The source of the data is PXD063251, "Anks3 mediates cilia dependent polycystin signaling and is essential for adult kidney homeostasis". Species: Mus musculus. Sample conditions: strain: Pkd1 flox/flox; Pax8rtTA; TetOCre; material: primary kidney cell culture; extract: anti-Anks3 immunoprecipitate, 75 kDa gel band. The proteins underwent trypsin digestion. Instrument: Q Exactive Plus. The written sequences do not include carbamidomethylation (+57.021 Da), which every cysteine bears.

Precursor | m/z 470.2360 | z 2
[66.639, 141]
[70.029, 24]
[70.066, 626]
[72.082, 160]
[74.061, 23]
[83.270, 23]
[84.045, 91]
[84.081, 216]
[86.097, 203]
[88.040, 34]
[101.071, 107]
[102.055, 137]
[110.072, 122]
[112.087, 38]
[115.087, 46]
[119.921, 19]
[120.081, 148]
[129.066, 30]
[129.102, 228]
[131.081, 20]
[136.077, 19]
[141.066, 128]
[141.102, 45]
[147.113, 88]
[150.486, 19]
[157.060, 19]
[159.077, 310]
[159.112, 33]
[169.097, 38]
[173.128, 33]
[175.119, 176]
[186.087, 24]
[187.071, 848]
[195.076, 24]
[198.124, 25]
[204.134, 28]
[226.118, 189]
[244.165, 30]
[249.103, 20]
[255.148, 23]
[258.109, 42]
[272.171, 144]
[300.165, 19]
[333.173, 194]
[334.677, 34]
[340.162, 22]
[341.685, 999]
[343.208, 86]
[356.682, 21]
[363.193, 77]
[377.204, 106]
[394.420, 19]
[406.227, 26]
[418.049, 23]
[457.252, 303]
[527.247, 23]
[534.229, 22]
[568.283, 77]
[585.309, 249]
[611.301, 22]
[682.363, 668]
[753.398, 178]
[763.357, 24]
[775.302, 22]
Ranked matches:
1. GEAPQNAPR, probability 0.99
PTMs: none
Mass error: +0.5 ppm
Intensity explained: 72%
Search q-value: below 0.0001
Protein match: TRIO and F-actin-binding protein (Triobp, Q99KW3)
Fragment annotation: {"imm P": 70.066, "imm E-H2O": 84.045, "imm Q": 101.071, "imm E": 102.055, "imm R-NH3": 112.087, "internal-AP-CO": 141.102, "a2": 159.077, "internal-AP": 169.097, "y1": 175.119, "internal-NA": 186.087, "b2": 187.071, "internal-PQ-CO": 198.124, "internal-PQ": 226.118, "y2-NH3": 255.148, "b3": 258.109, "y2": 272.171, "y6-NH3 2+": 333.173, "internal-PQN": 340.162, "y6 2+": 341.685, "y3": 343.208, "y7 2+": 377.204, "y4": 457.252, "y5-NH3": 568.283, "y5": 585.309, "y6": 682.363, "y7": 753.398}